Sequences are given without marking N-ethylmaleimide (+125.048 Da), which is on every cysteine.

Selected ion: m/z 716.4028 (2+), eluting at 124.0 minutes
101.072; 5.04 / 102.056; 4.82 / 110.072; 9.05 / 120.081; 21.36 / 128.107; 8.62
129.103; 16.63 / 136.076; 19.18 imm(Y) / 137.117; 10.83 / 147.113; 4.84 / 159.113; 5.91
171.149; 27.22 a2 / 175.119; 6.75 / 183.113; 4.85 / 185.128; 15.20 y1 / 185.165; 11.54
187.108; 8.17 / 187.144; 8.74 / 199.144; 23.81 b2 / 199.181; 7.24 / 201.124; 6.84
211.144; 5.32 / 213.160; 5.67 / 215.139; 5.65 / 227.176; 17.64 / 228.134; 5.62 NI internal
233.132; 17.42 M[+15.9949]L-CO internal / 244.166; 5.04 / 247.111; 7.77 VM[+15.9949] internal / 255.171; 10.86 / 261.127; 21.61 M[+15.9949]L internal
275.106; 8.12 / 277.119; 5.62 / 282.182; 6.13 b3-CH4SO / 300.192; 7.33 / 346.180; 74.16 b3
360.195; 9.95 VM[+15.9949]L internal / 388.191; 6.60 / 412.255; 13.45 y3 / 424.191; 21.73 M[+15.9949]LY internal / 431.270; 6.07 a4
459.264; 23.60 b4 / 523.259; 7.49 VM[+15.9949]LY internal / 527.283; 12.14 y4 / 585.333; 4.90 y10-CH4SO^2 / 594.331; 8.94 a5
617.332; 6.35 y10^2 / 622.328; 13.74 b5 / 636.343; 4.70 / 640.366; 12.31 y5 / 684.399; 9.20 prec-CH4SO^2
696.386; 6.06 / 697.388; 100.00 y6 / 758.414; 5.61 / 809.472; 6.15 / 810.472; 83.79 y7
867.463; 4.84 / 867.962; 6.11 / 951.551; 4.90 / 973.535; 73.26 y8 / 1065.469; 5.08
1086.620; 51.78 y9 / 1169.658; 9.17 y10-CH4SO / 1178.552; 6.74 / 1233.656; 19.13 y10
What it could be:
1) VVM[+15.9949]LYLGLDNIR[+10.0083] (prob. 99%)
Explained intensity: 72% | Cleavages seen: 9 of 11 | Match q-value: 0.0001 | Protein: Aspartate--tRNA ligase, cytoplasmic (AspRS, Q9XYM1) | Measured neutral mass: 1430.791 Da

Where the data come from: The sample derives from Drosophila melanogaster. Sample conditions: strain: S2R+; material: cells; silac mix: Hakai knockdown (heavy) vs lacZ control knockdown (light), forward. The proteins underwent trypsin digestion. Which instrument and fragmentation? Q Exactive Plus and HCD.